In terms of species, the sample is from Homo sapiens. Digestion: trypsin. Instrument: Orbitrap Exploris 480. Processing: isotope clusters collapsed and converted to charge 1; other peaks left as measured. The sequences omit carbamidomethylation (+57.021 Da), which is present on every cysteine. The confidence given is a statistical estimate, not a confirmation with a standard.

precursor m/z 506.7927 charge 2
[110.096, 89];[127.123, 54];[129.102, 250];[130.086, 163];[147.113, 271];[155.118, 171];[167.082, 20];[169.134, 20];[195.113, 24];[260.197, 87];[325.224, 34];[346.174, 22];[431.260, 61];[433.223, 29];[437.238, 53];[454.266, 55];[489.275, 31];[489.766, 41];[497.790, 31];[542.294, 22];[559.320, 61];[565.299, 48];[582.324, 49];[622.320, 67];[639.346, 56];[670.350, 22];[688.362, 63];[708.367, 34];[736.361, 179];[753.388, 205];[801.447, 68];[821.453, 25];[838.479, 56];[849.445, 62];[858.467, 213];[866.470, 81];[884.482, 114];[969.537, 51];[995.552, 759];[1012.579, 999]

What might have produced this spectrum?
#1 [+26.0157]-KGLEQGNLK	strong

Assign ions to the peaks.
127.123 -> a(1)+; 129.102 -> y(1)-H2O+; 130.086 -> y(1)-NH3+; 147.113 -> y(1)+; 155.118 -> b(1)+; 195.113 -> b(2)-NH3+; 260.197 -> y(2)+; 325.224 -> b(3)+; 431.260 -> y(4)+; 437.238 -> b(4)-NH3+; 454.266 -> b(4)+; 497.790 -> precursor-H2O++; 542.294 -> y(5)-NH3+; 559.320 -> y(5)+; 565.299 -> b(5)-NH3+; 582.324 -> b(5)+; 622.320 -> b(6)-NH3+; 639.346 -> b(6)+; 670.350 -> y(6)-H2O+; 688.362 -> y(6)+; 736.361 -> b(7)-NH3+; 753.388 -> b(7)+; 801.447 -> y(7)+; 838.479 -> a(8)+; 849.445 -> b(8)-NH3+; 858.467 -> y(8)+; 866.470 -> b(8)+; 1012.579 -> precursor+

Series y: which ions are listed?
y1, y2, y4, y5, y6, y7 and y8.

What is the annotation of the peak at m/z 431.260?
The ion observed at m/z 431.260 is y(4)+. It represents the last 4 residues (GNLK), charge 1+.

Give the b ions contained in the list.
b1, b3, b4, b5, b6, b7 and b8.

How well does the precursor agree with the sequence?
Calculated m/z 506.7929 implies an error of -0.4 ppm.